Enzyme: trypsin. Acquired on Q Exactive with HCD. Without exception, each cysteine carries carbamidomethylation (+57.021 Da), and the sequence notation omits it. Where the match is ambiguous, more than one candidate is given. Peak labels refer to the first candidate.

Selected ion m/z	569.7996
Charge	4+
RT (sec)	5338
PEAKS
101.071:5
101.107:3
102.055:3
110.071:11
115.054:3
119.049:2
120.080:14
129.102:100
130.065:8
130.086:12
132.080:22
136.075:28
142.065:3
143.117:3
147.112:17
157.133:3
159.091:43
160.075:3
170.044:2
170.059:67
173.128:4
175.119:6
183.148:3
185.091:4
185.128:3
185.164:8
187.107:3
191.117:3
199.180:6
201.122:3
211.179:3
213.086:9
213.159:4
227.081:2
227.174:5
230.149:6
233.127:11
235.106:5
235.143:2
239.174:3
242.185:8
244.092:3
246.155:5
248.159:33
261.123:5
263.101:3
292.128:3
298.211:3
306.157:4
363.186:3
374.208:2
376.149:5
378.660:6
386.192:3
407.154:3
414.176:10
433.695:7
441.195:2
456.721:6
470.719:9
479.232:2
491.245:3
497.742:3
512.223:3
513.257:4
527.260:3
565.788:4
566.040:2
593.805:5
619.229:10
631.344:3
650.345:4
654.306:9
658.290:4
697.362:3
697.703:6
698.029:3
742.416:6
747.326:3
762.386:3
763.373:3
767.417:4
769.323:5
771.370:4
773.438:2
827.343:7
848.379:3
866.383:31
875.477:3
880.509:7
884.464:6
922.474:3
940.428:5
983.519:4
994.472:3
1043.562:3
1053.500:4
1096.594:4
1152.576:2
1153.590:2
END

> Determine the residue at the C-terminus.
Lysine (K)

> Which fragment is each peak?
y1 +K (147.112), y2 +T (248.159), y3 +D (363.186), y4 +Q (491.245), y5 +Y (654.306), y7 +PD (866.383), y7++ (433.695), y8 +K (994.472), y8++ (497.742), y18+++ (697.362), b8++ (479.232), y1-H2O (129.102), y1-NH3 (130.086), y2-H2O (230.149), y7-H2O (848.379), b4-NH3 (512.223), b6-NH3++ (378.660), b7-NH3 (827.343), b7-NH3++ (414.176), b8-NH3 (940.428), b8-NH3++ (470.719), b9-NH3++ (527.260), b10-NH3 (1152.576), b15-H2O++ (884.464), internal ALI (298.211), internal PDY (376.149), internal DYQ (407.154), internal PDYQD (619.229), immonium Q (101.071), immonium K (101.107), immonium E (102.055), immonium Y (136.075), immonium W (159.091), y18+++ M+1 (697.703)

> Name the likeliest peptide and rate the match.
1. WGERPM[Oxidation]ALIVLKPDYQDTK (confidence 0.99)

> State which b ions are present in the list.
b8.